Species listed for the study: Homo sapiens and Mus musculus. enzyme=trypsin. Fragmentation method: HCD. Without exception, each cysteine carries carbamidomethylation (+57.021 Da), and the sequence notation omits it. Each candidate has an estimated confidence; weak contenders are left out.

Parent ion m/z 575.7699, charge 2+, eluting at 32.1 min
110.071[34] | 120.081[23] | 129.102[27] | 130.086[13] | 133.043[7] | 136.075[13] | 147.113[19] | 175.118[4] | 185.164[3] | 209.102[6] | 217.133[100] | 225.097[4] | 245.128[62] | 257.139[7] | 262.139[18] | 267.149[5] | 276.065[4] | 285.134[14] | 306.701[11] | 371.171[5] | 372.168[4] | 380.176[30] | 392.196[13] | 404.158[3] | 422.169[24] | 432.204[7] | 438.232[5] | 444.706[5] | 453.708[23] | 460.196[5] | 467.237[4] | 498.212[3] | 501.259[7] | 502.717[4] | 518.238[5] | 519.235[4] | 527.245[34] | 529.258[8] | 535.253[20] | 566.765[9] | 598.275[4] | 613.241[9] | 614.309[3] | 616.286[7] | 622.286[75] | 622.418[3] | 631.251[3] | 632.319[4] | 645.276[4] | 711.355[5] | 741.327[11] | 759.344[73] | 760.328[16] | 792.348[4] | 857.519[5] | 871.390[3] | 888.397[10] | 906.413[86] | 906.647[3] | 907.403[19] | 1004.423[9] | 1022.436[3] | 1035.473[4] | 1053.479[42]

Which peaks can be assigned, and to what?
y1 +K 147.113, y2 +D 262.139, y3 +C 422.169, y4 +L 535.253, y5 +S 622.286, y6 +H 759.344, y6 2+ 380.176, y7 +F 906.413, y7 2+ 453.708, y8 +F 1053.479, y8 2+ 527.245, b2 +PF 245.128, b3 +F 392.196, b4 +H 529.258, b5 +S 616.286, b8 +LCD 1004.423, b8 2+ 502.717, y1-H2O 129.102, y1-NH3 130.086, y3-H2O 404.158, y6-H2O 741.327, y6-H2O 2+ 371.171, y7-H2O 888.397, y7-H2O 2+ 444.706, y8-H2O 1035.473, y8-H2O 2+ 518.238, b5-H2O 598.275, b6-H2O 711.355, b7-H2O 871.390, a2 217.133, a4 501.259, prec-H2O 2+ 566.765, int. HS 225.097, int. FH-CO 257.139, int. CD 276.065, int. FH 285.134, int. FHS 372.168, int. FFH 432.204, int. HSLC 498.212, int. FFHS 519.235, Imm-H 110.071, Imm-F 120.081, Imm-C(cam) 133.043

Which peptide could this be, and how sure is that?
{"PFFHSLCDK": 0.99}